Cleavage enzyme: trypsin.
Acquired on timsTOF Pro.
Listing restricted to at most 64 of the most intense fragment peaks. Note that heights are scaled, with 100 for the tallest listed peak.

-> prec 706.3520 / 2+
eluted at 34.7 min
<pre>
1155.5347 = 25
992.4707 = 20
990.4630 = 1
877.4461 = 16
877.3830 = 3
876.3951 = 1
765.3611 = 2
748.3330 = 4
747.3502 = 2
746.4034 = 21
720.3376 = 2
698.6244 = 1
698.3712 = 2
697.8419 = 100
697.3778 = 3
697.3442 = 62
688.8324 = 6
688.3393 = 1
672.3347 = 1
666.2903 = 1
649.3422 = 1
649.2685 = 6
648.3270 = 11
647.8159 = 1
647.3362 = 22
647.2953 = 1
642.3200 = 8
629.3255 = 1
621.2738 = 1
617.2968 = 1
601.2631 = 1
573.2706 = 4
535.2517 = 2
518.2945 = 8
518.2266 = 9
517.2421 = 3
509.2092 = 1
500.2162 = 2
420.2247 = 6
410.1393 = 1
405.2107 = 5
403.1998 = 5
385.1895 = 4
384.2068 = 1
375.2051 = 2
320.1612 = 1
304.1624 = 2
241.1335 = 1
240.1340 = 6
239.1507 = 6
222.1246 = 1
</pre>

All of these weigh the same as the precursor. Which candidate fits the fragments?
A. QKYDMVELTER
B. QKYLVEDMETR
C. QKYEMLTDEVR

A. Matched b and y ions stand at 13 for A, 5 for B and 4 for C.

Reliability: confident, 99%
Assigned peaks: b2-H2O (239.15), b2-NH3 (240.13), y2 (304.16), b3-NH3 (403.20), y3 (405.21), YDM internal (410.14), b3 (420.22), YDMV internal (509.21), b4-H2O (517.24), b4-NH3 (518.23), y4 (518.29), b4 (535.25), y5-H2O (629.33), y10 2+ (642.32), y5 (647.34), b5-NH3 (649.27), b5 (666.29), parent-H2O 2+ (697.34), parent-NH3 2+ (697.84), y6 (746.40), b6-H2O (747.35), b6-NH3 (748.33), b6 (765.36), b7-H2O (876.40), b7-NH3 (877.38), y7 (877.45), b8-NH3 (990.46), y8 (992.47), y9 (1155.53)